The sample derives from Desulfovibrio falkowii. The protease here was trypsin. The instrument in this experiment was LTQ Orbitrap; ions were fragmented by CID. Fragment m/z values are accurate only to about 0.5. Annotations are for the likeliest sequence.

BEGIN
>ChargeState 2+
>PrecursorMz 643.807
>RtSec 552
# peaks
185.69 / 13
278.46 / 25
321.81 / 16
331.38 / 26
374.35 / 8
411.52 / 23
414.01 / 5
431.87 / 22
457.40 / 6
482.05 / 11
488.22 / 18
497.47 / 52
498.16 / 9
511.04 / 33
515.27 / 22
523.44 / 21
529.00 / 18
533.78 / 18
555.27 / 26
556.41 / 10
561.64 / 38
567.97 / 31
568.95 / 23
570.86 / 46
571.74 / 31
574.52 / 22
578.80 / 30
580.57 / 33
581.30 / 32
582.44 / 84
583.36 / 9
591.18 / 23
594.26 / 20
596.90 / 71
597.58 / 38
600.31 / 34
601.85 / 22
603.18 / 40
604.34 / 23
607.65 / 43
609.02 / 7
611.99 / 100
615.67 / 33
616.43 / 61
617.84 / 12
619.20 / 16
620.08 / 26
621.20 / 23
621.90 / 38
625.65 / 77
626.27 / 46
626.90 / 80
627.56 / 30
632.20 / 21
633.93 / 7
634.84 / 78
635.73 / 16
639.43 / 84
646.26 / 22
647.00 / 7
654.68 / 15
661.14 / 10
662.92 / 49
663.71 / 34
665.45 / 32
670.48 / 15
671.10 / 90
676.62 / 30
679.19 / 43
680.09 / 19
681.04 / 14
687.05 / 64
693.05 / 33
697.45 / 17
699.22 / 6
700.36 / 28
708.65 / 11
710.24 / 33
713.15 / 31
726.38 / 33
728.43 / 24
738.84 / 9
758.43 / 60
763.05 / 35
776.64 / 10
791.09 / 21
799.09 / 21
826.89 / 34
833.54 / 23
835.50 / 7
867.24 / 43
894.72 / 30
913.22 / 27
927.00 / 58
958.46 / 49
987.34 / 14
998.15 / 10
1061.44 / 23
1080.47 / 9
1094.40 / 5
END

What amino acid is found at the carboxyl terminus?
Residue: arginine (R).

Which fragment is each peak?
y3 at 374.35, y4 at 488.22, y6 at 616.43, y7 at 687.05, y8 at 758.43, y10 at 958.46, y11++ at 515.27, b7 at 600.31, b8 at 671.10, b9 at 728.43, b11 at 913.22, b13-H2O at 1094.40, parent-H2O++ at 634.84

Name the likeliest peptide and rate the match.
{"AGEAEAAAGANAQR": "99%"}

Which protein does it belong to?
DUF1795 domain-containing protein (Defa_08480, A0ABQ0E6X4), residues 82 to 95.

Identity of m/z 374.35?
The signal at m/z 374.35 is annotated y3: the last 3 residues (AQR), charge 1+.

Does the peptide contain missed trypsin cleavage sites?
It has none.